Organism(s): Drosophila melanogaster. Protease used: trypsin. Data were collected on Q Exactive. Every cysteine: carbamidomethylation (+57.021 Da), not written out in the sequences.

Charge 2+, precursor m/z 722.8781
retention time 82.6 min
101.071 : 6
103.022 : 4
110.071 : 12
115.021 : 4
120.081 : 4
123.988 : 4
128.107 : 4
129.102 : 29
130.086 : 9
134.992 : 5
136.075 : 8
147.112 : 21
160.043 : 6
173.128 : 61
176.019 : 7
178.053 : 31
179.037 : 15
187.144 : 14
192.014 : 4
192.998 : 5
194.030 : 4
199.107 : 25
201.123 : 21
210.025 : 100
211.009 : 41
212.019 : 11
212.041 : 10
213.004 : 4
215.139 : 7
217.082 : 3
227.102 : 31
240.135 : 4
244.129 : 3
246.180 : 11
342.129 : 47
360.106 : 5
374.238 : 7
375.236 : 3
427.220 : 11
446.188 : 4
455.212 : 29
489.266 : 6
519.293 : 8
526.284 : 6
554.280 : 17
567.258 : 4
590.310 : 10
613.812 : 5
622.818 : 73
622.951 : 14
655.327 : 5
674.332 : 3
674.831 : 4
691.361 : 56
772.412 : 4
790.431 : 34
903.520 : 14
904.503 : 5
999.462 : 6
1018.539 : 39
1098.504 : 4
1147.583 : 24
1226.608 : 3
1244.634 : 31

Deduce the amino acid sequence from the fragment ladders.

The neutral mass of the precursor (m/z 722.8781, 2+) is 1443.742 Da.

y fragments, read from the C-terminus, starting with one water and one proton (19.018):
y1 147.112: +128.094 = K
y2 246.180: +99.068 = V
y3 374.238: +128.058 = Q
y4 489.266: +115.028 = D
y5 590.310: +101.044 = T
y6 691.361: +101.051 = T
y7 790.431: +99.070 = V
y8 903.520: +113.089 = L/I
y9 1018.539: +115.019 = D
y10 1147.583: +129.044 = E
y11 1244.634: +97.051 = P
Intact peptide (MH+) less the final y ion: 200.11 = a gap that may be L/I + S, or T + V (this step gives no order)

b ladder as read from the N-terminus, with a proton (1.007) as the base:
b2 201.123: +200.116 = a gap that may be L/I + S, or T + V (this step gives no order)
b4 427.220: +226.097 = a gap that may be E + P (this step gives no order)
b6 655.327: +228.107 = a gap that may be D + L/I, or E + V, or M + P (this step gives no order)

Result: <200.116>PEDLVTTDQVK, incomplete where a mass is shown. Mass does not tell L from I, so L stands for either.

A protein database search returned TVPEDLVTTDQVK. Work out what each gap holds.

The gap of 200.116 is TV, calculated 200.116.
Its calculated mass is 1443.746 Da, and the precursor gives 1443.742.

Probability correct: 0.99
Identified fragments:
- 622.818: y11^2
- 173.128: a2
- 691.361: y6
- 342.129: internal PED
- 1018.539: y9
- 790.431: y7
- 1244.634: y11
- 227.102: internal PE
- 129.102: y1-H2O
- 455.212: internal PEDL
- 199.107: internal PE-CO
- 1147.583: y10
- 147.112: y1
- 201.123: b2
- 554.280: internal PEDLV
- 903.520: y8
- 246.180: y2
- 427.220: b4
- 590.310: y5
- 130.086: y1-NH3
- 374.238: y3
- 101.071: imm Q
- 489.266: y4
- 613.812: y11-H2O^2
- 655.327: b6
- 446.188: internal TTDQ
- 772.412: y7-H2O
- 674.332: y6-NH3
- 217.082: internal TD